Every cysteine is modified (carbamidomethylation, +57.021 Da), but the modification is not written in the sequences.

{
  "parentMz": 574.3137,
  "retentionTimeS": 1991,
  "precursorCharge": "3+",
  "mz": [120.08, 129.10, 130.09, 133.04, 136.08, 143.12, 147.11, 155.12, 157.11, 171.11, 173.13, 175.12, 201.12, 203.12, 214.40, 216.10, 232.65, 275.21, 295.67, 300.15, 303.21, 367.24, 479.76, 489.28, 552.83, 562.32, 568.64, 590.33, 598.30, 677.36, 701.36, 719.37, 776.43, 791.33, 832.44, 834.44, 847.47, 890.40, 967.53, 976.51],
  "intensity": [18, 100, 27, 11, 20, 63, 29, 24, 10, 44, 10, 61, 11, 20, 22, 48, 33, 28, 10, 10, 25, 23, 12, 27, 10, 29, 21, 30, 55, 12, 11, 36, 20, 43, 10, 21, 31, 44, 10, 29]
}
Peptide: RPLPPPPPRDPYYR
Conf.: very likely, 90%
Modifications: none | Molecular formula: C81H121N23O19 | Theoretical neutral mass: 1719.9209 Da | Explained intensity: 23% | Protein match: Uncharacterized protein (DPMN_101644, A0A9D4LI39) | Measured neutral mass: 1719.919 Da
Ion assignments: [(175.12, "y1"), (598.30, "y4"), (367.24, "b3"), (232.65, "b4(2+)"), (562.32, "b10(2+)"), (157.11, "y1-H2O"), (568.64, "prec-NH3(3+)"), (136.08, "Imm-Y")]

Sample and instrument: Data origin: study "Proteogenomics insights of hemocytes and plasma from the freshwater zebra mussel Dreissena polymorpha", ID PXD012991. The sample was prepared from Dreissena polymorpha. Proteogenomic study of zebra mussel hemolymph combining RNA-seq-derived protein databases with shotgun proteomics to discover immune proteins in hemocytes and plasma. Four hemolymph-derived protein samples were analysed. The peptides come from proteins digested with trypsin. MS used: Q Exactive.